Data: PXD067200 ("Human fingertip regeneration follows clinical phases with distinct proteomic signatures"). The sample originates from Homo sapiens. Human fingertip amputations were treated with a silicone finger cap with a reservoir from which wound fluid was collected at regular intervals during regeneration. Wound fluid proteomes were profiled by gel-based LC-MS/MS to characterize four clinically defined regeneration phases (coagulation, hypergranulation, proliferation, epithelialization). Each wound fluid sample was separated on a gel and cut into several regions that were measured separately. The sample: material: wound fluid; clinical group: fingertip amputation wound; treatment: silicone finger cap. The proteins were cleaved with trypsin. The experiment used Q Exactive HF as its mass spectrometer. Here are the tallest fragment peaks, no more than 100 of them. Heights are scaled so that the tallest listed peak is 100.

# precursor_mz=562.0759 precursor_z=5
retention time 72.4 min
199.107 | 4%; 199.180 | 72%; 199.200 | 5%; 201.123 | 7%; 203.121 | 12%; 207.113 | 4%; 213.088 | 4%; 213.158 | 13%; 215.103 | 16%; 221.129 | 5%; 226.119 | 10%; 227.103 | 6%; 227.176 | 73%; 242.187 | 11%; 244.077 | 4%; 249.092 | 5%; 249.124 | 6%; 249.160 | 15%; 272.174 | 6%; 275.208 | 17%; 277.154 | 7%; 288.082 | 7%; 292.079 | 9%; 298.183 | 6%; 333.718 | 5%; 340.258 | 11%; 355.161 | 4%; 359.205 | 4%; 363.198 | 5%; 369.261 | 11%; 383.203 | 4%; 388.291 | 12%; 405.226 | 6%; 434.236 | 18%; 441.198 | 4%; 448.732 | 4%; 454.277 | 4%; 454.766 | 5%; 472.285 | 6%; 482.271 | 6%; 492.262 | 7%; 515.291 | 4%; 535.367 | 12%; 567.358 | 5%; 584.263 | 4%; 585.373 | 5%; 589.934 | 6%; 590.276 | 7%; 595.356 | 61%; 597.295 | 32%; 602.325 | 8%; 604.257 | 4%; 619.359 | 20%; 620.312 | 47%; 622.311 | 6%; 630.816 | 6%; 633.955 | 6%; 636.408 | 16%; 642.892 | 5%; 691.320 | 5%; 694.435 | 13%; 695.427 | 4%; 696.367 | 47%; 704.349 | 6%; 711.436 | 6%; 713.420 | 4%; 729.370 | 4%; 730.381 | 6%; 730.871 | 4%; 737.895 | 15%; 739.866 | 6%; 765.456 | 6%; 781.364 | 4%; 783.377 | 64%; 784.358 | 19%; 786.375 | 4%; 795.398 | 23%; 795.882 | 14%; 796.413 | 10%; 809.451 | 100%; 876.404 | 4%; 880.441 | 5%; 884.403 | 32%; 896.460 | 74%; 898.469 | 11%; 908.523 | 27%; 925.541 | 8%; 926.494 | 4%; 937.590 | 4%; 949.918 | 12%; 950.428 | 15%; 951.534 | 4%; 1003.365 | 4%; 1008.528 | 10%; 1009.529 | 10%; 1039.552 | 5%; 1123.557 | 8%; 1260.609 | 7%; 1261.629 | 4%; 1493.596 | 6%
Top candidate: LVRPEVDVMC[Carbamidomethyl]T[Formyl]AFHDNEETFLKK - strong, 90%
Theoretical neutral mass: 2805.3466 Da | Intensity explained: 38% | Protein match: Albumin (ALB, P02768) | Residues: 139-161 | Taxon: Homo sapiens | Observed mass: 2805.343 Da
What each peak is: 213.16 b2, 275.21 y2, 298.18 b5(2+), 369.26 b3, 383.20 RPE internal, 388.29 y3, 405.23 b7(2+), 441.20 PEVD internal, 454.77 b8(2+), 482.27 VRPE internal, 535.37 y4, 567.36 a5, 589.93 y14(3+), 595.36 b5, 622.31 y10-NH3(2+), 630.82 y10(2+), 636.41 y5, 691.32 b12-H2O(2+), 694.44 b6, 704.35 y11(2+), 730.87 y12-H2O(2+), 739.87 y12(2+), 765.46 y6, 795.40 y13-H2O(2+), 795.88 y13-NH3(2+), 809.45 b7, 884.40 y14(2+), 908.52 b8, 949.92 y15(2+), 950.43 y15(2+) M+1, 1008.53 y8, 1009.53 y8 M+1, 1039.55 b9, 1123.56 y9, 1260.61 y10